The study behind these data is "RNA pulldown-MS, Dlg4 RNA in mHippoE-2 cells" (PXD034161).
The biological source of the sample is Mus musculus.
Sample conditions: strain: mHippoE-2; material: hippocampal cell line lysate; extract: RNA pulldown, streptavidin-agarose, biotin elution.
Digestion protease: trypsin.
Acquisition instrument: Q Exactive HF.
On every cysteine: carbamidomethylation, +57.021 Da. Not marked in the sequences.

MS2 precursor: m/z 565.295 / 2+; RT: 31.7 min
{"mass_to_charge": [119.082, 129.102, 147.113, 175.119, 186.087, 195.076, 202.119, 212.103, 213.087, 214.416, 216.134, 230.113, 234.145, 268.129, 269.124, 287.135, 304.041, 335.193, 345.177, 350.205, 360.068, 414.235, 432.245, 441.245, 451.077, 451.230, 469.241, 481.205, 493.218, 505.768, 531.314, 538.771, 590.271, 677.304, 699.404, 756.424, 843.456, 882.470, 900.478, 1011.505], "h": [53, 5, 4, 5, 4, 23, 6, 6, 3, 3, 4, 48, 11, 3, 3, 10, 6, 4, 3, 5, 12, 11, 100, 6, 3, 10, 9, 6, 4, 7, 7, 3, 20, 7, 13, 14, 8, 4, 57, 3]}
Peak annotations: 432.245 -> y4, 900.478 -> y10, 230.113 -> b2, 756.424 -> y8, 699.404 -> y7, 414.235 -> y4-H2O, 234.145 -> y2, 287.135 -> b3, 843.456 -> y9, 505.768 -> y11-H2O^2, 531.314 -> y5, 202.119 -> a2, 212.103 -> b2-H2O, 129.102 -> y1-H2O, 350.205 -> y7^2, 335.193 -> y3, 186.087 -> internal QG, 882.470 -> y10-H2O, 147.113 -> y1, 216.134 -> y2-H2O, 1011.505 -> y11-NH3, 213.087 -> b2-NH3, 269.124 -> b3-H2O
Matches:
1) TQGSGPAVPTSK | 99%
PTMs: none
Formula: C47H80N14O18
Monoisotopic mass: 1128.5775 Da
Matched intensity: 66%
Protein: DNA polymerase eta (Polh, Q9JJN0)
Position in protein: 462-473
Protein's organism: Mus musculus
Observed mass: 1128.575 Da
Residues whose order the peaks leave open: T1-Q2, P6-A7